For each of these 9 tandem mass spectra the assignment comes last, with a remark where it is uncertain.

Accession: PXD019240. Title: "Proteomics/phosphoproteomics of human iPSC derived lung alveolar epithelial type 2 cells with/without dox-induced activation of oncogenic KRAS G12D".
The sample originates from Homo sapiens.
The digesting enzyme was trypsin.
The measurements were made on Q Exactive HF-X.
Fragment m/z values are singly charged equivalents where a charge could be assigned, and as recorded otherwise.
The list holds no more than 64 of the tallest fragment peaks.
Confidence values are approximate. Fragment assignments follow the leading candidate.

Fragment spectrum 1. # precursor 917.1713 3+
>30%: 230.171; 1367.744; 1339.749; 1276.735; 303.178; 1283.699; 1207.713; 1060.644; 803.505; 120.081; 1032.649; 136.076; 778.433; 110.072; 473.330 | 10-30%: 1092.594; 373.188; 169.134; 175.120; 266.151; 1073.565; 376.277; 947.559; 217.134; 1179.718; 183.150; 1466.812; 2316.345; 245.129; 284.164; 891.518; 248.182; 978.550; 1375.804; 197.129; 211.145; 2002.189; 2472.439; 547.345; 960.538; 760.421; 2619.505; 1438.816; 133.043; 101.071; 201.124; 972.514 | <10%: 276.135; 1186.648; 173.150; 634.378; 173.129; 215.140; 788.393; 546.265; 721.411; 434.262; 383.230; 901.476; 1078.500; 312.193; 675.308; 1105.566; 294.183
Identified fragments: 175.120 y1 +R; 303.178 y2 +Q; 546.265 y4 +QD; 675.308 y5 +E; 788.393 y6 +L; 901.476 y7 +L; 972.514 y8 +A; 1073.565 y9 +T; 1186.648 y10 +L; 1283.699 y11 +P; 803.505 b3 +(+229.16)-TK(+229.16)D; 947.559 b5 +SG; 1060.644 b6 +L; 1207.713 b7 +F; 1367.744 b8 +C(+57.02); 1466.812 b9 +V; 1032.649 a6; 1179.718 a7; 1339.749 a8; 1438.816 a9; 294.183 int. PLT-H2O; 312.193 int. PLT; 383.230 int. PLTA; 101.071 imm. Q; 120.081 imm. F; 133.043 imm. C(cam); 230.171 intact tag
Possible identities:
#1 (+229.16)-TK(+229.16)DSGLFC(+57.02)VPLTALLEQDQR, probability 99%
From protein: Rho GTPase-activating protein 18 (ARHGAP18, Q8N392) | Order not shown by the fragments: T1-D3, S4-G5, Q17-D18

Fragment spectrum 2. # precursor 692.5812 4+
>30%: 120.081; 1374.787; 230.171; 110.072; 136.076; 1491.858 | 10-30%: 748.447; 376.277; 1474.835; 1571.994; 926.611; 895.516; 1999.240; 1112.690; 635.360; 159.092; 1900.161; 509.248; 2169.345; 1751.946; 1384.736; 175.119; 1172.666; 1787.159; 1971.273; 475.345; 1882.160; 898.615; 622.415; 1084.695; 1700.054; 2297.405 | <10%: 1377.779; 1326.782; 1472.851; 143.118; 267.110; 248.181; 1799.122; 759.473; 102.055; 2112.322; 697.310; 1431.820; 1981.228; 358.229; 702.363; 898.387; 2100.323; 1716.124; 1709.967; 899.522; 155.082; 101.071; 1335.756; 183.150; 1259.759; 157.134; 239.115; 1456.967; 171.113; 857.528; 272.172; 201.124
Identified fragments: 175.119 y1 +R; 509.248 y5; 697.310 y7 +GM; 898.387 y10 +GGS; 635.360 b3 +(+229.16)-YIE; 748.447 b4 +L; 895.516 b5 +F; 102.055 imm. E; 120.081 imm. F; 136.076 imm. Y; 230.171 intact tag
Possible identities:
#1 (+229.16)-YIELFLNSTPGGGSGM(+15.99)GGSGMGGYGR, probability 90%
From protein: Heterogeneous nuclear ribonucleoprotein H3 (HNRNPH3, P31942) | Order not shown by the fragments: Y1-E3, L6-M16, G17-S19, G20-M21, G22-G25

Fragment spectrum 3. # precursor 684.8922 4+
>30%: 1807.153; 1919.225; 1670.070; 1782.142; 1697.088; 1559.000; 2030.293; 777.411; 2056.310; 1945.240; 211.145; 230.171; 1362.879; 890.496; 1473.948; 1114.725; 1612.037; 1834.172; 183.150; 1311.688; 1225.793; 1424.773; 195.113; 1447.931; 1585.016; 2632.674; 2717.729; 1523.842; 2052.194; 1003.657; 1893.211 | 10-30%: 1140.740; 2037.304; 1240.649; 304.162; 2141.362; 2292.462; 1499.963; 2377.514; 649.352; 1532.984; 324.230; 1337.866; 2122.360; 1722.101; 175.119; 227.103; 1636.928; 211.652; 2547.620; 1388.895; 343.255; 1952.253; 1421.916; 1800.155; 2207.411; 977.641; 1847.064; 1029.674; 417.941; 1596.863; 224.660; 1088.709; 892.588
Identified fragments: 175.119 y1 +R; 1240.649 y10; 1311.688 y11 +A; 1424.773 y12 +L; 1523.842 y13 +V; 1636.928 y14 +I; 1847.064 y16 +PL; 649.352 b3 +(+229.16)-YQQ; 777.411 b5 +AG; 890.496 b6 +L; 230.171 intact tag
Possible identities:
#1 (+229.16)-YQQAGLPLIVLAGK(+229.16)EYGAGSSR, probability 90%
From protein: Cytoplasmic aconitate hydratase (ACO1, P21399) | Order not shown by the fragments: Y1-Q3, A4-G5, P7-L8, G13-S21

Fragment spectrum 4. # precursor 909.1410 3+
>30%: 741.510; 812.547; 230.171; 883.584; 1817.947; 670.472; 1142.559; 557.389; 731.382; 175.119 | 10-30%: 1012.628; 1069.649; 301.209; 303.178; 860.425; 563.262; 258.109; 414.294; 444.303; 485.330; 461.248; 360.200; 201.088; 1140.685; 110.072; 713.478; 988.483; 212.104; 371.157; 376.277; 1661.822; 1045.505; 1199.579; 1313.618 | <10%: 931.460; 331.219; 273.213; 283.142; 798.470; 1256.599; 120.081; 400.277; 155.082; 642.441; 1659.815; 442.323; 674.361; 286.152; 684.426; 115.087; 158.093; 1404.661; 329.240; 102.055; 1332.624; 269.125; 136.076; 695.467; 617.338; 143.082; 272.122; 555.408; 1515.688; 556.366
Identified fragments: 175.119 y1 +R; 303.178 y3 +GA; 360.200 y4 +G; 461.248 y5 +T; 617.338 y7 +GV; 674.361 y8 +G; 731.382 y9 +G; 860.425 y10 +E; 931.460 y11 +A; 988.483 y12 +G; 1045.505 y13 +G; 1142.559 y14 +P; 1199.579 y15 +G; 1256.599 y16 +G; 1313.618 y17 +G; 331.219 b1 +(+229.16)-T; 444.303 b2 +L; 557.389 b3 +L; 670.472 b4 +L; 741.510 b5 +A; 812.547 b6 +A; 883.584 b7 +A; 1012.628 b8 +E; 1069.649 b9 +G; 1140.685 b10 +A; 158.093 y1-NH3; 286.152 y3-NH3; 115.087 int. AA-CO; 143.082 int. AA; 155.082 int. GP; 201.088 int. AE; 212.104 int. GGP; 258.109 int. AEG; 269.125 int. GGGP; 283.142 int. PGGA; 102.055 imm. E; 230.171 intact tag
Possible identities:
#1 (+229.16)-TLLLAAAEGAAGGSGGGPGGAEGGGVTGGAR, probability 99%
From protein: Proline-rich protein 36 (PRR36, Q9H6K5) | Order not shown by the fragments: A11-S14, G25-V26, G29-A30

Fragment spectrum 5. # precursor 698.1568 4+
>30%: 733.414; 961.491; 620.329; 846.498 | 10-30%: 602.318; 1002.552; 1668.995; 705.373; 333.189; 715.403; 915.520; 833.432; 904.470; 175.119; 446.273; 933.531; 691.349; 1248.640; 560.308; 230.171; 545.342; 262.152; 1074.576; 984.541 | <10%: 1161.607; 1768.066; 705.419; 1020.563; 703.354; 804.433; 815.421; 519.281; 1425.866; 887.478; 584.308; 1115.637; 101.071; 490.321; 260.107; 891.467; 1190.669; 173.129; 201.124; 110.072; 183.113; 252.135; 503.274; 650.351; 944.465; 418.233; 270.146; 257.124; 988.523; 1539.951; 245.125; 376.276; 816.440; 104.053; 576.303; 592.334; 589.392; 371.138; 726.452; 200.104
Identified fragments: 376.276 y1 +K(+229.16); 650.351 y3 +C(+57.02)N; 490.321 b2 +(+229.16)-FL; 589.392 b3 +V; 726.452 b4 +H; 1425.866 b8; 104.053 imm. M; 110.072 imm. H; 230.171 intact tag
Possible identities:
#1 (+229.16)-FLVHNVK(+229.16)ELEVLLM(+15.99)C(+57.02)NK(+229.16), probability 90%
From protein: Large ribosomal subunit protein eL32 (RPL32, P62910) | Order not shown by the fragments: F1-L2, N5-E8, L9-M14, C15-N16

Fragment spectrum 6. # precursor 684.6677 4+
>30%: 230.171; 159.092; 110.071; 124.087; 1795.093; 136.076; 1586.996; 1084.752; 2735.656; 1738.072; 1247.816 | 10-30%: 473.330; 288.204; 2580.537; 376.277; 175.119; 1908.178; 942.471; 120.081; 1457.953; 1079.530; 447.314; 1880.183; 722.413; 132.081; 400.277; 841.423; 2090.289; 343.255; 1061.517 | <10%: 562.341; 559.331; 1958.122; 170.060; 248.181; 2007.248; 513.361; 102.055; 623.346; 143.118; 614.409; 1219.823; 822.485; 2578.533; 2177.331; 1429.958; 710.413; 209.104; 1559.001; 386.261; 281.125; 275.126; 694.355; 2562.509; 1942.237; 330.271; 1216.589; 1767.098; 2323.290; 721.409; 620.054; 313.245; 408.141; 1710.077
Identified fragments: 376.277 y1 +K(+229.16); 2177.331 y12; 343.255 b1 +(+229.16)-I; 559.331 b3 +TD; 2735.656 prec; 102.055 imm. E; 120.081 imm. F; 230.171 intact tag
Possible identities:
#1 (+229.16)-ITDLK(+229.16)QK(+229.16)VENLFNEK(+229.16), probability 60%
#2 none of these, probability 40%

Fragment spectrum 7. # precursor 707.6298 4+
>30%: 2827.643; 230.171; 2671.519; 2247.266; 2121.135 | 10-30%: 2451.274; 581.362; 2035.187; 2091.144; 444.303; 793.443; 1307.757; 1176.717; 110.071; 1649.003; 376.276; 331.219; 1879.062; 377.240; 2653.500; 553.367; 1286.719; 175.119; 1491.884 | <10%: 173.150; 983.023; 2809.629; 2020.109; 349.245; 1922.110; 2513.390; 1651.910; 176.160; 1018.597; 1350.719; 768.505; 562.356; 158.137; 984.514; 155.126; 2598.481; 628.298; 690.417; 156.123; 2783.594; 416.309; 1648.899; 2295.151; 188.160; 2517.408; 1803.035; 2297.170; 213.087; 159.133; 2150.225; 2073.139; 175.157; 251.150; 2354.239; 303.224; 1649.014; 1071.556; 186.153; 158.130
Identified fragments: 376.276 y1 +K(+229.16); 768.505 y4 +VHR; 1803.035 y11; 2354.239 y16; 2451.274 y17 +P; 377.240 b1 +(+229.16)-F; 349.245 a1; 110.071 imm. H; 230.171 intact tag
Possible identities:
#1 (+229.16)-FPGYDSESK(+229.16)EFNAEVHRK(+229.16), probability 90%
From protein: Large ribosomal subunit protein uL18 (RPL5, P46777) | Order not shown by the fragments: G3-E7, S8-E14, V15-R17

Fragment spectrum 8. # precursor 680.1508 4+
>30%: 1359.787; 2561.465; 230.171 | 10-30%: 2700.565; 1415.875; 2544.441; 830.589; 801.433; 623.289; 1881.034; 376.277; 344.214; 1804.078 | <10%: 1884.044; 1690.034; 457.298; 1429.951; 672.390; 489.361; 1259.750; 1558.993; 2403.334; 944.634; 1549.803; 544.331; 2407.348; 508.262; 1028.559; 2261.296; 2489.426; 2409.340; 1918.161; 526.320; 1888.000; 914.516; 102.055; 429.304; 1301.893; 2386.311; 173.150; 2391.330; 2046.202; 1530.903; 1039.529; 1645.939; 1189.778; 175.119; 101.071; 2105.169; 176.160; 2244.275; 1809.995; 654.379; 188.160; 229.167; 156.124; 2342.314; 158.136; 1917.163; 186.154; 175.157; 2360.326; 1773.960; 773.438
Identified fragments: 376.277 y1 +K(+229.16); 830.589 y3 +PK(+229.16); 944.634 y4 +N; 1301.893 y5 +K(+229.16); 1429.951 y6 +Q; 1558.993 y7 +E; 1690.034 y8 +M; 1804.078 y9 +N; 1917.163 y10 +L; 2046.202 y11 +E; 2261.296 y13 +SQ; 344.214 b1 +(+229.16)-N; 457.298 b2 +I; 544.331 b3 +S; 672.390 b4 +Q; 801.433 b5 +E; 914.516 b6 +L; 1028.559 b7 +N; 1773.960 b11; 1888.000 b12 +N; 2342.314 b14 +PK(+229.16); 2244.275 y13-NH3; 526.320 b3-H2O; 654.379 b4-H2O; 429.304 a2; 773.438 a5; 101.071 imm. Q; 102.055 imm. E; 230.171 intact tag; 1918.161 y10 iso1
Possible identities:
#1 (+229.16)-NISQELNMEQK(+229.16)NPK(+229.16)K(+229.16), probability 99%
From protein: PHD finger protein 14 (PHF14, O94880) | Order not shown by the fragments: P13-K14

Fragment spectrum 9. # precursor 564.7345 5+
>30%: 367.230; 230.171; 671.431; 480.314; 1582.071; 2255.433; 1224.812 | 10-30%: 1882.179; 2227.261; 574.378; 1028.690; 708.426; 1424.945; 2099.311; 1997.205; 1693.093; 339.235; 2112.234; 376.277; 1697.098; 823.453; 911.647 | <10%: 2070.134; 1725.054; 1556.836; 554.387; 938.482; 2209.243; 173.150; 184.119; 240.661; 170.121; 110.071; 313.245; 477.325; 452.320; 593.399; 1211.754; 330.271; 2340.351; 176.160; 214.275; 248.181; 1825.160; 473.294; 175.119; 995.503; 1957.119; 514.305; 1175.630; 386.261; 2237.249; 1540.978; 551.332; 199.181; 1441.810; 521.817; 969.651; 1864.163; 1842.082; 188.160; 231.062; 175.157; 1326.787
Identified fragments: 376.277 y1 +K(+229.16); 477.325 y2 +T; 574.378 y3 +P; 671.431 y4 +P; 1028.690 y5 +K(+229.16); 1224.812 y7 +PV; 1582.071 y8 +K(+229.16); 1697.098 y9 +D; 1825.160 y10 +Q; 1882.179 y11 +G; 367.230 b1 +(+229.16)-H; 184.119 b1++; 480.314 b2 +L; 240.661 b2++; 593.399 b3 +L; 708.426 b4 +D; 823.453 b5 +D; 1864.163 y11-H2O; 2209.243 y14-NH3; 339.235 a1; 452.320 a2; 231.062 int. DD; 473.294 int. DK(+229.16); 554.387 int. K(+229.16)PV; 911.647 int. K(+229.16)PVK(+229.16); 110.071 imm. H; 230.171 intact tag
Possible identities:
#1 (+229.16)-HLLDDNGQDK(+229.16)PVK(+229.16)PPTK(+229.16) as its M+1 isotope, probability 90%
Order not shown by the fragments: P11-V12